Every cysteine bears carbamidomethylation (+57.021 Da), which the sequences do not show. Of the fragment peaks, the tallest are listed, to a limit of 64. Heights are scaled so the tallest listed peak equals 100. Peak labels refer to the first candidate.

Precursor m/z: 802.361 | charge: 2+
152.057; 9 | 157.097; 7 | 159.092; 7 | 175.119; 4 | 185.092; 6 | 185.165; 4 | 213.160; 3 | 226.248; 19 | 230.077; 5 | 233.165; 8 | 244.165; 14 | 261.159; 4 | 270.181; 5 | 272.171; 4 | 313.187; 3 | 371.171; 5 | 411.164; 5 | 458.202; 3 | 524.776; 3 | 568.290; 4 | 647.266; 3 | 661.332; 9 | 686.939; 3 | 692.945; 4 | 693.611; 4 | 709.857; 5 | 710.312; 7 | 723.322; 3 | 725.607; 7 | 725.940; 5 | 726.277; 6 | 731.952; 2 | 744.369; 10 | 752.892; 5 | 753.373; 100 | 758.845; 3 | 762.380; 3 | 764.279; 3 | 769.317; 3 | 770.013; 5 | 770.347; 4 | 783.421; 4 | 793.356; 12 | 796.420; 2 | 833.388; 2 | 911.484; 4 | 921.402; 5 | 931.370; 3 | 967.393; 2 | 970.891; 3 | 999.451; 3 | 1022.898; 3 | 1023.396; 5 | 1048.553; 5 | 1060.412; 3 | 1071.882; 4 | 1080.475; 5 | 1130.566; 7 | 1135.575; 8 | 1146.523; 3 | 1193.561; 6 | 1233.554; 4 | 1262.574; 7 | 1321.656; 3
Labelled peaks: y(2) 244.165, y(3) 411.164, y(9) 1146.523, y(10) 1233.554, y(11)++ 710.312, y(12)++ 758.845, b(2) 185.092, b(3) 371.171, b(4) 458.202, b(6) 723.322, b(8) 967.393, b(9) 1080.475, b(10) 1193.561, y(3)-H3PO4 313.187, y(7)-H3PO4 783.421, y(8)-H3PO4 911.484, y(9)-H3PO4 1048.553, y(9)-H3PO4++ 524.776, y(10)-H3PO4 1135.575, y(10)-H3PO4++ 568.290, y(11)-H3PO4 1321.656, y(11)-H3PO4++ 661.332, y(12)-H3PO4++ 709.857, b(11)-H3PO4 1262.574, a(2) 157.097, parent-H3PO4++ 753.373, parent-H2O++ 793.356, imm. W 159.092
Best match: SPWSHQDELIS(ph)PK - 0.99
Modified residues: phosphorylation on S11; Monoisotopic mass: 1602.7079 Da; Matched intensity: 59%; Bond coverage: 9 of 12

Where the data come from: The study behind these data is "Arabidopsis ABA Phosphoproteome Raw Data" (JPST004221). The sample was obtained from Arabidopsis thaliana. Phosphopeptides enriched by HAMMOC (hydroxy acid-modified metal oxide chromatography); label-free quantification by data-dependent acquisition on a Q Exactive. Sample conditions: strain: Col-0; genotype: wild type; material: root; treatment: abscisic acid (ABA); dose: 50 µM; time: 0 min; extract: phosphopeptide enrichment (HAMMOC). Digestion: trypsin. The instrument was Q Exactive, and the fragmentation method was HCD.